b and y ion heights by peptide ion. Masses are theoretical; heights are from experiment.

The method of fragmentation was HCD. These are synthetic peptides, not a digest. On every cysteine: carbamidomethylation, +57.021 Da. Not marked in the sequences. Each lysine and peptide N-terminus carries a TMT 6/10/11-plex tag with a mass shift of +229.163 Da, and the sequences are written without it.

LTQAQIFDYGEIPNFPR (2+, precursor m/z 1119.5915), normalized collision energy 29
272.172 , 11.0 "y2"
343.254 , 25.0 "b1"
444.302 , 12.0 "b2"
572.361 , 16.0 "b3"
630.336 , 75.0 "y5"
643.398 , 28.0 "b4"
743.420 , 41.0 "y6"
771.456 , 25.0 "b5"
884.540 , 44.0 "b6"
929.484 , 10.0 "y8"
1092.547 , 100.0 "y9"
1146.636 , 83.0 "b8"
1207.574 , 14.0 "y10"
1354.643 , 38.0 "y11"
1467.727 , 12.0 "y12"
1495.763 , 32.0 "b11"
1595.785 , 13.0 "y13"
1608.847 , 47.0 "b12"
1895.929 , 32.0 "y16"

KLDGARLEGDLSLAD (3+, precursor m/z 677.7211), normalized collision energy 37
134.045 , 33.8 "y1"
205.082 , 51.3 "y2"
294.218 , 8.1 "b1^2+"
318.166 , 2.7 "y3"
350.760 , 4.1 "b2^2+"
408.273 , 40.5 "b3^2+"
436.784 , 1.4 "b4^2+"
472.302 , 2.7 "b5^2+"
550.353 , 8.1 "b6^2+"
587.428 , 6.8 "b1"
606.895 , 1.4 "b7^2+"
671.416 , 9.5 "b8^2+"
699.927 , 2.7 "b9^2+"
757.441 , 100.0 "b10^2+"
813.983 , 21.6 "b11^2+"
815.539 , 21.6 "b3"
857.499 , 60.8 "b12^2+"
914.041 , 6.8 "b13^2+"
1216.617 , 2.7 "y12"

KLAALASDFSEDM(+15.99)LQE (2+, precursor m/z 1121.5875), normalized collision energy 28
276.119 , 19.0 "y2"
389.203 , 10.0 "y3"
536.238 , 7.0 "y4"
587.428 , 12.0 "b1"
614.887 , 24.0 "b8^2+"
651.265 , 5.0 "y5"
688.421 , 9.0 "b9^2+"
700.512 , 8.0 "b2"
731.937 , 7.0 "b10^2+"
771.549 , 12.0 "b3"
780.308 , 2.0 "y6"
796.458 , 17.0 "b11^2+"
842.586 , 15.0 "b4"
853.972 , 100.0 "b12^2+"
867.340 , 7.0 "y7"
927.490 , 100.0 "b13^2+"
955.670 , 20.0 "b5"
984.032 , 68.0 "b14^2+"
1014.408 , 6.0 "y8"
1026.708 , 20.0 "b6"
1048.061 , 72.0 "b15^2+"
1129.435 , 1.0 "y9"
1216.467 , 2.0 "y10"
1228.767 , 23.0 "b8"
1287.505 , 2.0 "y11"
1375.835 , 12.0 "b9"
1462.867 , 5.0 "b10"
1591.910 , 6.0 "b11"
1706.937 , 4.0 "b12"
1853.972 , 1.0 "b13"
1967.056 , 1.0 "b14"

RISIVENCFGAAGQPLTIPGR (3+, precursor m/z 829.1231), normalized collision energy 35
175.119 , 22.0 "y1"
232.140 , 3.0 "y2"
293.697 , 4.0 "b3^2+"
329.193 , 65.0 "y3"
350.239 , 3.0 "b4^2+"
377.235 , 6.0 "y7^2+"
386.271 , 7.0 "b1"
399.774 , 4.0 "b5^2+"
442.277 , 14.0 "y4"
464.295 , 23.0 "b6^2+"
499.355 , 1.0 "b2"
521.316 , 20.0 "b7^2+"
543.325 , 26.0 "y5"
586.387 , 3.0 "b3"
601.332 , 34.0 "b8^2+"
656.409 , 14.0 "y6"
674.866 , 16.0 "b9^2+"
699.471 , 8.0 "b4"
703.377 , 63.0 "b10^2+"
738.895 , 39.0 "b11^2+"
753.462 , 100.0 "y7"
774.414 , 16.0 "b12^2+"
798.540 , 9.0 "b5"
802.924 , 11.0 "b13^2+"
866.954 , 20.0 "b14^2+"
881.520 , 8.0 "y8"
927.582 , 19.0 "b6"
938.542 , 47.0 "y9"
1009.579 , 30.0 "y10"
1041.625 , 16.0 "b7"
1080.616 , 13.0 "y11"
1137.637 , 41.0 "y12"
1156.125 , 3.0 "b20^2+"
1201.656 , 7.0 "b8"
1284.706 , 13.0 "y13"
1348.724 , 4.0 "b9"
1405.746 , 7.0 "b10"
1444.737 , 4.0 "y14"
1476.783 , 4.0 "b11"
1547.820 , 3.0 "b12"
1558.779 , 3.0 "y15"
1604.842 , 4.0 "b13"
1732.900 , 5.0 "b14"

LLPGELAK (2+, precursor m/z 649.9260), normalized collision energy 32
343.254 , 63.0 "b1"
376.276 , 12.0 "y1"
422.260 , 7.0 "y6^2+"
447.313 , 10.0 "y2"
456.338 , 100.0 "b2"
478.803 , 7.0 "y7^2+"
553.391 , 1.0 "b3"
560.397 , 11.0 "y3"
610.413 , 2.0 "b4"
689.440 , 3.0 "y4"
739.455 , 6.0 "b5"
746.461 , 6.0 "y5"
843.514 , 100.0 "y6"
852.539 , 4.0 "b6"
923.576 , 3.0 "b7"
956.598 , 21.0 "y7"

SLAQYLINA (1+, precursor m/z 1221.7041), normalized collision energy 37
204.098 , 1.0 "y2"
317.202 , 36.0 "b1"
430.286 , 41.0 "b2"
501.323 , 56.0 "b3"
629.382 , 100.0 "b4"
792.445 , 60.0 "b5"
905.529 , 26.0 "b6"
1018.613 , 4.0 "b7"
1132.656 , 1.0 "b8"

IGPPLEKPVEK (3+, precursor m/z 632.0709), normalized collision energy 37
343.254 , 51.0 "b1"
351.223 , 2.0 "y4^2+"
376.276 , 30.0 "y1"
400.276 , 41.0 "b2"
497.328 , 5.0 "b3"
505.318 , 17.0 "y2"
529.852 , 43.0 "y5^2+"
594.381 , 10.0 "b4"
597.387 , 43.0 "b7^2+"
604.387 , 8.0 "y3"
645.913 , 3.0 "b8^2+"
650.916 , 4.0 "y7^2+"
695.447 , 7.0 "b9^2+"
699.442 , 23.0 "y8^2+"
701.440 , 89.0 "y4"
707.465 , 7.0 "b5"
747.968 , 46.0 "y9^2+"
759.968 , 11.0 "b10^2+"
776.479 , 100.0 "y10^2+"
836.508 , 21.0 "b6"
1058.697 , 8.0 "y5"
1187.740 , 5.0 "y6"
1193.766 , 2.0 "b7"
1300.824 , 2.0 "y7"